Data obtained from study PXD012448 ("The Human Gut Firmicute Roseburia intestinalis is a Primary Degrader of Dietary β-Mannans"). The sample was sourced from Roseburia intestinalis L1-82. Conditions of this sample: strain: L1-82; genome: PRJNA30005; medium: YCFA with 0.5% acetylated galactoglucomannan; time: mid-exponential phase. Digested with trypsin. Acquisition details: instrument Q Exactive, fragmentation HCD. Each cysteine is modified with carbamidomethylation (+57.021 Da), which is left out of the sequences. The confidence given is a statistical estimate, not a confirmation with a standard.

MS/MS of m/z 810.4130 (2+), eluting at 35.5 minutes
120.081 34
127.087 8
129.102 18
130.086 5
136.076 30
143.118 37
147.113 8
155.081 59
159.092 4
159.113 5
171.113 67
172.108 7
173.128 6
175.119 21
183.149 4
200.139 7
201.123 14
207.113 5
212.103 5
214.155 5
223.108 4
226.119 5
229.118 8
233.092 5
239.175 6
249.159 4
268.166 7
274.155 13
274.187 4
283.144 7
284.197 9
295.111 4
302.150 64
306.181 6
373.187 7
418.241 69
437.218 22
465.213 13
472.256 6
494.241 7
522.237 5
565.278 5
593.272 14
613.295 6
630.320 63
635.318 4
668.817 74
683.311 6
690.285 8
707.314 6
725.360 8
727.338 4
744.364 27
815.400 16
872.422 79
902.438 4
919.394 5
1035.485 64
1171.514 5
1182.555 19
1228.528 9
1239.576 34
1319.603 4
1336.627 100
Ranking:
1. AVIPGFYGANPDGSVR (0.99)
Calculated mass: 1618.8104 Da
Bond coverage: 12 of 15
Peak identities:
- 175.119: y1+
- 274.187: y2+
- 418.241: y4+
- 630.320: y6+
- 744.364: y7+
- 815.400: y8+
- 872.422: y9+
- 1035.485: y10+
- 1182.555: y11+
- 1239.576: y12+
- 1336.627: y13+
- 668.817: y13++
- 725.360: y14++
- 171.113: b2+
- 284.197: b3+
- 613.295: y6-NH3+
- 727.338: y7-NH3+
- 1319.603: y13-NH3+
- 143.118: a2+
- 127.087: int PG-CO
- 155.081: int PG
- 212.103: int NP
- 268.166: int IPG
- 302.150: int PGF
- 465.213: int PGFY
- 522.237: int PGFYG
- 593.272: int PGFYGA
- 120.081: Imm-F
- 136.076: Imm-Y